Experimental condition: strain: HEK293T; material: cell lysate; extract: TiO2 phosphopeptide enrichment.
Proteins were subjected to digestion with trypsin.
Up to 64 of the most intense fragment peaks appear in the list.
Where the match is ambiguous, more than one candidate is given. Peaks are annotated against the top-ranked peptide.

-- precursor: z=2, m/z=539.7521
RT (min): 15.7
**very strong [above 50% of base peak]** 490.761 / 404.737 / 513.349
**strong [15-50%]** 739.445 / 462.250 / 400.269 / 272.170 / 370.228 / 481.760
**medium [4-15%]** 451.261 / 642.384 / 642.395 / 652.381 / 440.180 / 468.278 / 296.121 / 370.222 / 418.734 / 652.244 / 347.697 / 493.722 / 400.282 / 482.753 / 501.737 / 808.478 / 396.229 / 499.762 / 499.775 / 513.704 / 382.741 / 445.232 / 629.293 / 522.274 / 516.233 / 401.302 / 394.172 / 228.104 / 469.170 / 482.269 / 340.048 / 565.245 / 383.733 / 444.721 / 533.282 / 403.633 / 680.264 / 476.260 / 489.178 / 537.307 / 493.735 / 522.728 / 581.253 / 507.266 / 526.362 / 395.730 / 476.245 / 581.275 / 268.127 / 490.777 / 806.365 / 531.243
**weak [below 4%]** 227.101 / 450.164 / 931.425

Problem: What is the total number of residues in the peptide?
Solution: Its length is 9 residues.

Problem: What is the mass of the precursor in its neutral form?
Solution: 1077.490 Da [(m/z − 1.00728) × 2].

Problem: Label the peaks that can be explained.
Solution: 272.170 = y2 +PR; 400.269 = y3 +K; 513.349 = y4 +L; 642.395 = y5 +E; 739.445 = y6 +P; 370.228 = y6^2; 340.048 = b3 +GDS[Phospho]; 808.478 = y7-H3PO4; 404.737 = y7-H3PO4^2; 444.721 = y7-H2O^2; 462.250 = y8-H3PO4^2; 581.253 = b6-H3PO4; 490.761 = parent-H3PO4^2; 531.243 = parent-NH3^2; 227.101 = int(PE); 468.278 = int(PELK)

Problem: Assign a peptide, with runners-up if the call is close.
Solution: GDS[Phospho]PELKPR
Confidence in the match: 99%

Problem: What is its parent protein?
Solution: Disabled homolog 2-interacting protein (DAB2IP, Q5VWQ8), residues 976 to 984.

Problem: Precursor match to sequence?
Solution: The theoretical m/z is 539.7501, which gives an error of +3.8 ppm.